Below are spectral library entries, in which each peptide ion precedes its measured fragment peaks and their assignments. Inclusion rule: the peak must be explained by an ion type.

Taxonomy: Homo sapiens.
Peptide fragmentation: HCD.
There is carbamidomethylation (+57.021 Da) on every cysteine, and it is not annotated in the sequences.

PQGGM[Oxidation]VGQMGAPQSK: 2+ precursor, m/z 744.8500
[129.10,96] = y1-H2O;
[147.11,50] = y1;
[226.12,652] = b2;
[234.15,121] = y2;
[283.14,84] = b3;
[459.26,999] = y4;
[487.20,69] = b5;
[530.30,68] = y5;
[587.32,107] = y6;
[712.86,616] = prec-CH4SO 2+;
[718.36,120] = y7;
[736.33,250] = prec-NH3 2+;
[903.44,324] = y9;
[1002.51,82] = y10;
[1013.44,88] = b11-NH3;
[1030.45,316] = b11;
[1199.60,119] = y13-CH4SO;
[1263.60,308] = y13
Probability correct: 99%